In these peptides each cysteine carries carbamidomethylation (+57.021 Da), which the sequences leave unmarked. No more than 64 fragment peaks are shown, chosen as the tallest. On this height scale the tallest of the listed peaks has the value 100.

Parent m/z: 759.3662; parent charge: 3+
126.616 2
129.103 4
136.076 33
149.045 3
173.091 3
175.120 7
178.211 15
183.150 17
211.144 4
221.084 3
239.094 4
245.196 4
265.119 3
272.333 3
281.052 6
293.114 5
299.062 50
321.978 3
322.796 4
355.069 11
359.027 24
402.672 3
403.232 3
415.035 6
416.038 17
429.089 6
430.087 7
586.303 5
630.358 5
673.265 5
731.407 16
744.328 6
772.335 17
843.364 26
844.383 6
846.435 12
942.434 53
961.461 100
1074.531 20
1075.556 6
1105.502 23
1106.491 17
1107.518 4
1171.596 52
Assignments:
ion	m/z
y8	961.461
b9	942.434
y10	1171.596
imm Y	136.076
b8	843.364
b10	1105.502
internal PI-CO	183.150
b7	772.335
y6	731.407
y7	846.435
y1	175.120
b2	293.114
b6	673.265
y5	630.358
y10++	586.303
internal PI	211.144
y3	403.232
a2	265.119
Candidates, best first:
1. YEAGDHVAVYPIN(deam)DTNLVER (prob. 0.99)
Elemental formula: C100H150N26O35
Calculated mass: 2275.0757 Da
Share of listed intensity explained: 62%
Protein match: NADPH--cytochrome P450 reductase (LOC113507001, A0A7E5WXT0)
Protein positions: 325-344
Protein's organism: Trichoplusia ni
Observed mass: 2275.077 Da

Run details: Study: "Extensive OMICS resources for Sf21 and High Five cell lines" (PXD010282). The study's record names Spodoptera frugiperda and Trichoplusia ni. Recorded for this sample: strain: High Five; material: cells; extract: tryptic peptides, high pH reversed-phase prefractionated; method: MaxQuant Andromeda peak list, HCD FTMS. The sample was digested using trypsin. Fragment m/z values are singly charged equivalents where a charge could be assigned, and as recorded otherwise.